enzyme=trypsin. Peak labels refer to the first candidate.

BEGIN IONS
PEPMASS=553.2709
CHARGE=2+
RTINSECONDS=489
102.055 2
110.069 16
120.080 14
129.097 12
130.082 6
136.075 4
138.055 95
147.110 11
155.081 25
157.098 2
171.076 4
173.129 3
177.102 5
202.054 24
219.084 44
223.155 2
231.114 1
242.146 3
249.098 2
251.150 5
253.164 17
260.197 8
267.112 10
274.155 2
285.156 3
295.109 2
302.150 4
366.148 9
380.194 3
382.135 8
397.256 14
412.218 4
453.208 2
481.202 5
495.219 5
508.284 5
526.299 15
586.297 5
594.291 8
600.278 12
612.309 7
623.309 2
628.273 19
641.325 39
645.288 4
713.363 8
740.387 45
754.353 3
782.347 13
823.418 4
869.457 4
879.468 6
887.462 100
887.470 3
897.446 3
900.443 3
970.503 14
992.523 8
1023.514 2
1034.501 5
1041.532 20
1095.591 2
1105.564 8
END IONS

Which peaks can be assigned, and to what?
887.462 -> y7+, 740.387 -> y6+, 641.325 -> y5+, 155.081 -> b2-CH4SO+, 110.069 -> immonium H, 526.299 -> y4+, 120.080 -> immonium F, 397.256 -> y3+, 970.503 -> y8-CH4SO+, 782.347 -> b7-CH4SO+, 147.110 -> y1+, 366.148 -> b3+, 382.135 -> internal DEH, 260.197 -> y2+, 251.150 -> internal HL, 1034.501 -> y8+, 495.219 -> internal DEHL, 508.284 -> y4-H2O+, 481.202 -> internal VDEH, 302.150 -> b3-CH4SO+, 869.457 -> y7-H2O+, 645.288 -> b6-CH4SO+, 380.194 -> internal EHL, 623.309 -> y5-H2O+, 223.155 -> internal HL-CO, 102.055 -> immonium E, 295.109 -> internal M[Oxidation]F

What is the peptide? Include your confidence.
AM[Oxidation]FVDEHLK - 99%

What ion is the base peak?
The ion at m/z 887.462 is y7+, corresponding to the last 7 residues (FVDEHLK), charge 1+.

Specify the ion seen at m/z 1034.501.
The peak at m/z 1034.501 belongs to y8+, i.e. the last 8 residues (MFVDEHLK), charge 1+.

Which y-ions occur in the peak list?
y1, y2, y3, y4, y5, y6, y7 and y8.